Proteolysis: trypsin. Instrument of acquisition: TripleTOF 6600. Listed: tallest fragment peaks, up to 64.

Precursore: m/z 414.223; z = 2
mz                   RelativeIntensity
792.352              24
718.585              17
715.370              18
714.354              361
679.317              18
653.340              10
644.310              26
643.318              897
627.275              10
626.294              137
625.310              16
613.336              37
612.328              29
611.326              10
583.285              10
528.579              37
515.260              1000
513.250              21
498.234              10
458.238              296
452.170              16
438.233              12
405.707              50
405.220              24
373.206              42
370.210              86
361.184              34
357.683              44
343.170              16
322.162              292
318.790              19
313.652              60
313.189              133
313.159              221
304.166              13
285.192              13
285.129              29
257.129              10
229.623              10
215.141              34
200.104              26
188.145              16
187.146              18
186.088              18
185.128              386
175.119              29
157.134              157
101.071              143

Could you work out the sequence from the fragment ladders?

Precursor at m/z 414.223 and 2+, hence neutral mass 826.431 Da.

For the y series, read from the C-terminus and start from water plus a proton (19.018):
y1 175.119: +156.101 = R
y2 304.166: +129.047 = E
y3 361.184: +57.018 = G
y4 458.238: +97.054 = P
y5 515.260: +57.022 = G
y6 643.318: +128.058 = Q
y7 714.354: +71.036 = A
From the final y ion to the full peptide (MH+): 113.08 = L/I

b series, N-terminal residue first, counted from a proton (1.007):
b2 185.128: +184.121 = a gap that could be A + L/I
b3 313.189: +128.061 = Q
b4 370.210: +57.021 = G

LAQGPGER matches; calculated mass 826.430 Da. The mass differences alone cannot distinguish L from I.

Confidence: 99%
Annotated peaks: {"y5": 515.260, "y6": 643.318, "b2": 185.128, "y7": 714.354, "y4": 458.238, "y6++": 322.162, "y6-H2O++": 313.159, "a2": 157.134, "imm Q": 101.071, "y6-NH3": 626.294, "b3": 313.189, "b4": 370.210, "y6-NH3++": 313.652, "p-NH3++": 405.707, "y7++": 357.683, "y3": 361.184, "y1": 175.119, "internal-AQ": 200.104, "p-H2O++": 405.220, "internal-QG": 186.088, "y6-H2O": 625.310, "y3-H2O": 343.170, "a3": 285.192, "y2": 304.166, "y4++": 229.623, "y5-NH3": 498.234}